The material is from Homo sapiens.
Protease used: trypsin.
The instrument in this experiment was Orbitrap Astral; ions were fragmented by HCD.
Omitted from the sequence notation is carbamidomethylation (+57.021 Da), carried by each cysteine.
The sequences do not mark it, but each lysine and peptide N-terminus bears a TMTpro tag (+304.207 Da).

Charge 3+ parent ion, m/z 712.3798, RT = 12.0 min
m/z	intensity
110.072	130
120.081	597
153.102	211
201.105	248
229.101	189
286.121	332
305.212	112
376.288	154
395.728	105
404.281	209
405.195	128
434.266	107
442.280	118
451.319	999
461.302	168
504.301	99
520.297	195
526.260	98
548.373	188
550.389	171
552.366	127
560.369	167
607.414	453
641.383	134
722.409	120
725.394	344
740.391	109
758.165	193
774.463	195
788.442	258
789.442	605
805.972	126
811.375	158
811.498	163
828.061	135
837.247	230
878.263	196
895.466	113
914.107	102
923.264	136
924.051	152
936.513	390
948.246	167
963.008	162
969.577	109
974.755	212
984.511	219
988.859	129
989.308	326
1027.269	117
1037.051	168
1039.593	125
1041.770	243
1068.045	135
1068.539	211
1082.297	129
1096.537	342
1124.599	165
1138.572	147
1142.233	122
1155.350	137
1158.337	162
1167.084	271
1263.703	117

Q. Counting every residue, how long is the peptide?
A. It has 14 residues.

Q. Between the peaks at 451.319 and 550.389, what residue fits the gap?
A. The gap amounts to 99.070; the matching residue is valine (V) at residue mass 99.068.

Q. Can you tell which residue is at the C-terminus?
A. It is lysine (K).

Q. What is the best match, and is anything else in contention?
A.
  VGVNDFCPMGFGVK, almost certain, 99%

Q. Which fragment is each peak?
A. y1 +K 451.319, y2 +V 550.389, y3 +G 607.414, y5 +GF 811.498, y7 +PM 1039.593, y7++ 520.297, b1 +V 404.281, b2 +G 461.302, b3 +V 560.369, b5 +ND 789.442, b6 +F 936.513, b7 +C 1096.537, a1 376.288, a7 1068.539, int PMG 286.121, F immonium 120.081, tag ion 305.212

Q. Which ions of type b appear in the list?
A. b1, b2, b3, b5, b6 and b7.

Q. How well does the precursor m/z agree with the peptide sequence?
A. We calculate m/z 712.3806, so the error is -1.2 ppm.

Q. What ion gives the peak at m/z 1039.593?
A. m/z 1039.593 corresponds to y7, i.e. the last 7 residues (PMGFGVK), charge 1+.

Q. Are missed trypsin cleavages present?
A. None present.